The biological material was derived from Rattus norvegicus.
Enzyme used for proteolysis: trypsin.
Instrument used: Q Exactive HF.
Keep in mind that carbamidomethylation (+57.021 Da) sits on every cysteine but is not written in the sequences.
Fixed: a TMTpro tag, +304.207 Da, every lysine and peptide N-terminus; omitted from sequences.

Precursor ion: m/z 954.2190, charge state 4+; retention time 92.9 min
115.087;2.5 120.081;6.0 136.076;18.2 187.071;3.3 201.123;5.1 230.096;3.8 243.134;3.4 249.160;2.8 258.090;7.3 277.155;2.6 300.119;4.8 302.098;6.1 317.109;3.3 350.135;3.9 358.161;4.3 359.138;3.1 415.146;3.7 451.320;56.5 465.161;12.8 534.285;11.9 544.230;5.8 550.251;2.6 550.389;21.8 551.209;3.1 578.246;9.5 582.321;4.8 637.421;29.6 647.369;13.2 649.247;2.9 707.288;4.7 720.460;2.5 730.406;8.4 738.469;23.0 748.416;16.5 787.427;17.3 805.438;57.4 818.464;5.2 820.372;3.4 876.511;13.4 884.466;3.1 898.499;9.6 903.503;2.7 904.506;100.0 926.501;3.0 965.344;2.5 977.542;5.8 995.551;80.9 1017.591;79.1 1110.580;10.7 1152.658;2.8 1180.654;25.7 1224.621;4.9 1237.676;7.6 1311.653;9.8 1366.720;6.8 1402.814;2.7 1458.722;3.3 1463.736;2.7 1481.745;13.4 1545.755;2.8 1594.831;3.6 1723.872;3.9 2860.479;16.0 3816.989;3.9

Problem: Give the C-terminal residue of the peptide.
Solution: It is lysine (K).

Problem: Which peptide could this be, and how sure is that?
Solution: {"NDLTGVLYGEDIEISDTESFSNDPCTSVK": "99%"}

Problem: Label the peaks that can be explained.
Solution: 904.506 -> b6; 995.551 -> y6; 1017.591 -> b7; 805.438 -> b5; 451.320 -> y1; 637.421 -> y3; 1180.654 -> b8; 738.469 -> y4; 550.389 -> y2; 136.076 -> imm Y; 787.427 -> b5-H2O; 748.416 -> b4; 1481.745 -> b11; 876.511 -> a6; 647.369 -> b3; 465.161 -> internal YGED; 534.285 -> b2; 1110.580 -> y7; 1311.653 -> y9; 898.499 -> y5; 730.406 -> b4-H2O; 1237.676 -> b9; 258.090 -> internal PC; 1366.720 -> b10; 302.098 -> internal GED; 120.081 -> imm F; 977.542 -> y6-H2O; 201.123 -> internal IS; 1224.621 -> y8; 358.161 -> internal EDI; 350.135 -> internal YGE; 1723.872 -> b13; 230.096 -> internal PC-CO; 1594.831 -> b12; 243.134 -> internal IE; 187.071 -> internal GE; 1458.722 -> y10; 317.109 -> internal SND; 359.138 -> internal PCT; 1545.755 -> y11; 1152.658 -> a8; 249.160 -> internal LY-CO; 1463.736 -> b11-H2O; 277.155 -> internal LY; 720.460 -> y4-H2O

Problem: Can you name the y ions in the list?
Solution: y1, y2, y3, y4, y5, y6, y7, y8, y9, y10 and y11.

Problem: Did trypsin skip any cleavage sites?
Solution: Missed sites: 0.